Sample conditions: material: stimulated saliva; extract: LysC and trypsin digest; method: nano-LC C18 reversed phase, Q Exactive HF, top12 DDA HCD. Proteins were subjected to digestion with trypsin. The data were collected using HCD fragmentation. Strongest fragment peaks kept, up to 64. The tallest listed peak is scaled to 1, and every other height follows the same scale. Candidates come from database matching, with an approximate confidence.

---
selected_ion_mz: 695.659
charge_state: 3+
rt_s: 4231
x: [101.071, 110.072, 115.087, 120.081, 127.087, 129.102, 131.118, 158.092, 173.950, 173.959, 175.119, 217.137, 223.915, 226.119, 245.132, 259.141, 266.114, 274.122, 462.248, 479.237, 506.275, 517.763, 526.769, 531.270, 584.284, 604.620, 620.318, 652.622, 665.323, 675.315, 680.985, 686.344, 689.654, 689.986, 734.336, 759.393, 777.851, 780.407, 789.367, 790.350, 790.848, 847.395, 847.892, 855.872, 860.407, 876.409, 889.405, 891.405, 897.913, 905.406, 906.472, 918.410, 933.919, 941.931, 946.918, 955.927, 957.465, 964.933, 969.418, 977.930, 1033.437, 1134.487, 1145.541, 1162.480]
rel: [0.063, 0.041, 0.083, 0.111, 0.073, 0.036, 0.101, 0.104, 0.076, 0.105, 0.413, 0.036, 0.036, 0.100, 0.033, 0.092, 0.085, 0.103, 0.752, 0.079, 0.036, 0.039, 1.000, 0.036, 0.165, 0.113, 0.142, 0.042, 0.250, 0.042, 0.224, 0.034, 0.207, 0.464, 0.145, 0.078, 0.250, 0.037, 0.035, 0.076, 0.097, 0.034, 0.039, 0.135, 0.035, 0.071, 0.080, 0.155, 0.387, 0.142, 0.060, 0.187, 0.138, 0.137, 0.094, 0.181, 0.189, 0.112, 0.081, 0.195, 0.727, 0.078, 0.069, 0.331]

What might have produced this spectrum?
LC[+57.0215]TRSGNEDEFRNMVTR
Reliability: secure, 99%

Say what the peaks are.
175.12 -> y1, 506.28 -> y4, 620.32 -> y5, 462.25 -> y7^2, 526.77 -> y8^2, 584.28 -> y9^2, 734.34 -> y12^2, 777.85 -> y13^2, 604.62 -> y15^3, 274.12 -> b2, 531.27 -> b4, 789.37 -> b7, 918.41 -> b8, 1033.44 -> b9, 1162.48 -> b10, 790.35 -> b13^2, 855.87 -> b14^2, 905.41 -> b15^2, 955.93 -> b16^2, 158.09 -> y1-17, 259.14 -> y2-17, 759.39 -> y6-17, 517.76 -> y8-18^2, 847.40 -> y14-17^2, 897.91 -> y15-17^2, 977.93 -> y16-17^2, 946.92 -> b16-18^2, 1134.49 -> a10, 689.65 -> precursor-18^3, 689.99 -> precursor-17^3, 120.08 -> immonium F, 790.85 -> b13^2 M+1, 847.89 -> y14-17^2 M+1